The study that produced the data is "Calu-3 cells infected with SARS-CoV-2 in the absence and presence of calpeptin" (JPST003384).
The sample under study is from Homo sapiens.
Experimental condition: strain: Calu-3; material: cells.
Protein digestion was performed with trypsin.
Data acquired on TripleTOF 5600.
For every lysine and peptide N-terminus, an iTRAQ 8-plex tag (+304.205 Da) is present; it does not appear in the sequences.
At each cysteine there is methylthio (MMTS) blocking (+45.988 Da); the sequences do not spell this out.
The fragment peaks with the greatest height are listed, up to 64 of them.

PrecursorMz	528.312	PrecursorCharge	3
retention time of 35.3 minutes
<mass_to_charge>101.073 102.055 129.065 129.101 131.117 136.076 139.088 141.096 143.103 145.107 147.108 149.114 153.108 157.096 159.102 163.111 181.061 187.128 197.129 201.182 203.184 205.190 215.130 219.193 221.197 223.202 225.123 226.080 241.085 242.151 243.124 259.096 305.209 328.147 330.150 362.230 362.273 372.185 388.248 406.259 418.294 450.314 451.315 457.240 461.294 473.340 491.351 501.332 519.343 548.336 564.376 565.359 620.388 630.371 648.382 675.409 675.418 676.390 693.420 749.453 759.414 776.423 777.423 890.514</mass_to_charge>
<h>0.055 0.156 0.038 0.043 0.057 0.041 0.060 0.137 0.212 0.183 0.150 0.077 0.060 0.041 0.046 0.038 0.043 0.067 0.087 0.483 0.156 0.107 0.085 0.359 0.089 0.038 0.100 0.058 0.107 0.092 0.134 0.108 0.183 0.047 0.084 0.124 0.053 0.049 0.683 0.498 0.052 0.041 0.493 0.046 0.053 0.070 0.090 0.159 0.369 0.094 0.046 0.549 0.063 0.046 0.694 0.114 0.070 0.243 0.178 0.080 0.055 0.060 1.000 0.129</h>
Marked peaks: y1 +K (451.315); y2 +N (565.359); y3 +Q (693.420); b1 +T (406.259); b2 +I (519.343); b3 +E (648.382); b4 +E (777.423); b5 +L (890.514); y2-NH3 (548.336); y3-H2O (675.409); y3-NH3 (676.390); b2-H2O (501.332); b3-H2O (630.371); b4-H2O (759.414); a2 (491.351); a3 (620.388); int(LQ) (242.151); immonium E (102.055); whole tag (305.209)
Peptide matches:
- TIEELQNK, probability 99%
Elemental formula: C55[13C]14H119N17[15N]2O22 | Calculated mass: 1581.9187 Da | Bond coverage: 7 of 7 | Protein: Keratin, type I cytoskeletal 17 (KRT17, Q04695) | Position in protein: 137-144 | Taxon: Homo sapiens